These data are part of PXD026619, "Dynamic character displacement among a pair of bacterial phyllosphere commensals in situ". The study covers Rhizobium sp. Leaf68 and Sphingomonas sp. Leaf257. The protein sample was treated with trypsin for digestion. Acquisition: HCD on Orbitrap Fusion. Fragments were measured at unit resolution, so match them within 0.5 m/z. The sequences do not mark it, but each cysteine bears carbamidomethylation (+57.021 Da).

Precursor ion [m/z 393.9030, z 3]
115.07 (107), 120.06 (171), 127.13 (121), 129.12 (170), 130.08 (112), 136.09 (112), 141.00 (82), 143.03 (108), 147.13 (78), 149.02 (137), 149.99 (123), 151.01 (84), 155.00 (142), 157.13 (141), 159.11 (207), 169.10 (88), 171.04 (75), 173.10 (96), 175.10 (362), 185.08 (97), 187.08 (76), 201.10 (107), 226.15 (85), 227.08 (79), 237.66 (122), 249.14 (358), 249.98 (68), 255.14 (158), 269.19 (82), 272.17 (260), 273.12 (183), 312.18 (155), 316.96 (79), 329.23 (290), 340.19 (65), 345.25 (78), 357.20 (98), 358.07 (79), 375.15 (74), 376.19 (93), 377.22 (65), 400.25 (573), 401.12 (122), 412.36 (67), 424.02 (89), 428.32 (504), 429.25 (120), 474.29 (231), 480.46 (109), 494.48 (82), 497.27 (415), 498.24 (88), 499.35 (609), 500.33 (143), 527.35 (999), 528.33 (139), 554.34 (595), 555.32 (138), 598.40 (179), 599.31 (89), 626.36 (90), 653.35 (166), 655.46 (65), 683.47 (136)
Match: RSLAVVGPAGPR (confident)
PTMs: none | Calculated mass: 1178.6884 Da | Mass error: -1.0 ppm | Explained intensity: 61% | Bond coverage: 9 of 11 | Protein match: Uncharacterized protein (N4G62_01535, A0ABU5LLA0) | Location: 99-110 | Precursor neutral mass: 1178.687 Da | Order taken from the database: R1-L3
Assignments: 175.10 -> y1; 272.17 -> y2; 329.23 -> y3; 400.25 -> y4; 497.27 -> y5; 249.14 -> y5²⁺; 554.34 -> y6; 653.35 -> y7; 412.36 -> y9²⁺; 357.20 -> b3; 428.32 -> b4; 527.35 -> b5; 626.36 -> b6; 683.47 -> b7; 157.13 -> y1-H2O; 312.18 -> y3-NH3; 226.15 -> b2-H2O; 340.19 -> b3-NH3; 129.12 -> a1; 499.35 -> a5; 401.12 -> y4 isotope; 429.25 -> b4 isotope; 498.24 -> y5 isotope; 528.33 -> b5 isotope; 555.32 -> y6 isotope